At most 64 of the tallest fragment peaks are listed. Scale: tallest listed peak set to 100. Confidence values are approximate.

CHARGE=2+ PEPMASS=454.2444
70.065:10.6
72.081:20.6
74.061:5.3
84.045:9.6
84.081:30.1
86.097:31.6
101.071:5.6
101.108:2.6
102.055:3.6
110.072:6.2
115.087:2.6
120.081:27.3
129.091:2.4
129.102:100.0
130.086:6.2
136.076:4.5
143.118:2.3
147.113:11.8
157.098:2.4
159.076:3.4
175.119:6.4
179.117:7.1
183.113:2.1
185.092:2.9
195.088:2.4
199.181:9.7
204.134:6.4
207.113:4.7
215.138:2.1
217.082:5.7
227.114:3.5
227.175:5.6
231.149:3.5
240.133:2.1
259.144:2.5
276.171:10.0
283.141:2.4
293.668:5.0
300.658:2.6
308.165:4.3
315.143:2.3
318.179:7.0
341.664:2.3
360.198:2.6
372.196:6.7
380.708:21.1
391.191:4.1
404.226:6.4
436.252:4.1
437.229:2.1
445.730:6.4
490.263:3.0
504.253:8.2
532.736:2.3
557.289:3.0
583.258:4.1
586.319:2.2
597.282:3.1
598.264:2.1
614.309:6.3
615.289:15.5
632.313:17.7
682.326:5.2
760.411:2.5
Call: FKQWNGK
Confidence: 99%
Other contenders: none close
Elemental formula: C43H62N12O10
Monoisotopic mass: 906.4712 Da
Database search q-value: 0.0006
Organism: Bos taurus
Residues the ladder does not order: none
Matched peaks:
70.065:10.6 = ?
72.081:20.6 = ?
74.061:5.3 = ?
84.045:9.6 = immonium Q-17
84.081:30.1 = immonium K-17
86.097:31.6 = ?
101.071:5.6 = immonium Q
101.108:2.6 = immonium K
102.055:3.6 = ?
110.072:6.2 = ?
115.087:2.6 = ?
120.081:27.3 = immonium F
129.091:2.4 = ?
129.102:100.0 = y1-18
130.086:6.2 = y1-17
136.076:4.5 = ?
143.118:2.3 = ?
147.113:11.8 = y1
157.098:2.4 = ?
159.076:3.4 = ?
175.119:6.4 = ?
179.117:7.1 = ?
183.113:2.1 = ?
185.092:2.9 = ?
195.088:2.4 = ?
199.181:9.7 = ?
204.134:6.4 = y2
207.113:4.7 = ?
215.138:2.1 = ?
217.082:5.7 = ?
227.114:3.5 = ?
227.175:5.6 = ?
231.149:3.5 = ?
240.133:2.1 = ?
259.144:2.5 = b2-17
276.171:10.0 = b2
283.141:2.4 = ?
293.668:5.0 = ?
300.658:2.6 = ?
308.165:4.3 = ?
315.143:2.3 = ?
318.179:7.0 = y3
341.664:2.3 = ?
360.198:2.6 = ?
372.196:6.7 = y6-17(2+)
380.708:21.1 = y6(2+)
391.191:4.1 = ?
404.226:6.4 = b3
436.252:4.1 = ?
437.229:2.1 = ?
445.730:6.4 = precursor-17(2+)
490.263:3.0 = ?
504.253:8.2 = y4
532.736:2.3 = ?
557.289:3.0 = ?
583.258:4.1 = ?
586.319:2.2 = ?
597.282:3.1 = ?
598.264:2.1 = ?
614.309:6.3 = ?
615.289:15.5 = y5-17
632.313:17.7 = y5
682.326:5.2 = ?
760.411:2.5 = y6

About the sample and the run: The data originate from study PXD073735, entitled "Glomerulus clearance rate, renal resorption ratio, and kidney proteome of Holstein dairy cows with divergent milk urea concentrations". Species of origin: Bos taurus. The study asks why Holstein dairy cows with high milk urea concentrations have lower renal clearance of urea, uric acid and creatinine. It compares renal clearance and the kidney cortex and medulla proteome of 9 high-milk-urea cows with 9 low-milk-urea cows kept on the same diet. Sample conditions: strain: German Holstein; material: kidney cortex and medulla; medium: total mixed ration, 15% crude protein. Peptides were generated by digestion with trypsin. Instrument for these spectra: Q Exactive HF.